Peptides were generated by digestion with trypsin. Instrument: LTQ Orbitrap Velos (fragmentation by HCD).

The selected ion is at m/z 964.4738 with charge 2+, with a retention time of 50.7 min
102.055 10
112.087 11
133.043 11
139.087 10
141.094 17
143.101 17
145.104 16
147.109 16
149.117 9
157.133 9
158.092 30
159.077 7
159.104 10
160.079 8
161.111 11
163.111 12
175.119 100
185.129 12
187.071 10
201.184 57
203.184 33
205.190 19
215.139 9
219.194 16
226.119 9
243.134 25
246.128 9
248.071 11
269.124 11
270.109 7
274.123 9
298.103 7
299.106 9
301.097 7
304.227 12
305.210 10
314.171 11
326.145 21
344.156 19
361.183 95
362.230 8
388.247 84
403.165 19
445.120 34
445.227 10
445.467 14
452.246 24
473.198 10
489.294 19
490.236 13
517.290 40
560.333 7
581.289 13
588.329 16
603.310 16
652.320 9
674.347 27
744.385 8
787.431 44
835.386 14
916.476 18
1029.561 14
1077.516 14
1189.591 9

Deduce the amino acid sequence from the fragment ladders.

Precursor at m/z 964.4738 and 2+, hence neutral mass 1926.933 Da.

y ladder, starting at 19.018 for water plus a proton, read from the C-terminus:
y1 175.119: +156.101 = R
y? 361.183: +186.064 = a gap, perhaps W, or A + D, or E + G
y? 603.310: +242.127 = a gap, perhaps E + L/I
y? 674.347: +71.037 = A
y? 787.431: +113.084 = L/I
y? 916.476: +129.045 = E
y? 1029.561: +113.085 = L/I
y? 1189.591: +160.030 = C(+57.02)
Going from the last y ion to the whole peptide (MH+): 738.35 = residues left unassigned

b series, reading in from the N-terminus, initial value a proton (1.007):
b1 452.246: +451.239 = M(+15.99) with the terminal +304.21
b2 581.289: +129.043 = E
b3 652.320: +71.031 = A

Between the cleavages of b 652.320 and y 1189.591, by the precursor mass: 87.04 = S

What the steps support is [+304.2054]-M[+15.9949]EASC[+57.0215]LELA{242.127}{186.064}R; they leave the rest open. L = Leu or Ile.

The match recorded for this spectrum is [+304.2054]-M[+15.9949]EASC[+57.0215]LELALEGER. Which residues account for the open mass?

Gap 242.127 -> LE (242.127)
Gap 186.064 -> GE (186.064)
Total: 1926.933 Da calculated, 1926.933 Da from the precursor.

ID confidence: 99%
Peaks accounted for: imm(E) 102.055, imm(R-NH3) 112.087, imm(C(cam)) 133.043, y1-NH3 158.092, y1 175.119, intact tag 305.210, int ELA 314.171, y3-NH3 344.156, y3 361.183, int C[+57.0215]LE 403.165, b1 452.246, y4-NH3 473.198, b2-CH4SO 517.290, b2 581.289, b3-CH4SO 588.329, y5 603.310, b3 652.320, y6 674.347, y7 787.431, b5-CH4SO 835.386, y8 916.476, y9 1029.561, b7-CH4SO 1077.516, y10 1189.591